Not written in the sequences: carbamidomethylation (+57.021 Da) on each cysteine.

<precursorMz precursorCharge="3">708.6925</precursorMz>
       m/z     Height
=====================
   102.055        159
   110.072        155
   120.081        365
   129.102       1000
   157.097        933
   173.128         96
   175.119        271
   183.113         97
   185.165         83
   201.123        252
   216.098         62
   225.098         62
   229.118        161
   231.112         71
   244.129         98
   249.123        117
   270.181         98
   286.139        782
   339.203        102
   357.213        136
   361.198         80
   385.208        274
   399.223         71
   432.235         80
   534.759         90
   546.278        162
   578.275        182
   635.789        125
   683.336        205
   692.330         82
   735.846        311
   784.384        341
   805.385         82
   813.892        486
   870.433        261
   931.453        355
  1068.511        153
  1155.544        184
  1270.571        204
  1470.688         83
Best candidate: GVEVIGVSIDSHFTHNAWR
Confidence: near certain, 99%
PTMs: none; Calculated mass: 2123.0548 Da; Cleavages seen: 16 of 18; Stretches of unproven order: G1-V2, G6-V7
Explained peaks: 175.12 y1+ +R; 361.20 y2+ +W; 432.24 y3+ +A; 546.28 y4+ +N; 683.34 y5+ +H; 784.38 y6+ +T; 931.45 y7+ +F; 1068.51 y8+ +H; 534.76 y8++; 1155.54 y9+ +S; 578.28 y9++; 1270.57 y10+ +D; 635.79 y10++; 692.33 y11++ +I; 1470.69 y12+ +S; 735.85 y12++; 813.89 y14++ +GV; 870.43 y15++ +I; 157.10 b2+ +GV; 286.14 b3+ +E; 385.21 b4+ +V; 805.39 y14-NH3++; 129.10 a2+; 357.21 a4+; 173.13 int. SI-CO; 183.11 int. SI-H2O; 201.12 int. SI; 225.10 int. SH; 229.12 int. VE; 231.11 int. FT-H2O; 244.13 int. GVS; 249.12 int. FT; 270.18 int. VIG; 399.22 int. EVIG; 102.06 immonium E; 110.07 immonium H; 120.08 immonium F

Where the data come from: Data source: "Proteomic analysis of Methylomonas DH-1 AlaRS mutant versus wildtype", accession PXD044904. The biological material was derived from Methylomonas sp. Sample conditions: strain: DH-1; material: cells; medium: nitrate mineral salts medium with 20% methane. enzyme=trypsin. Measured on Q Exactive Plus (HCD).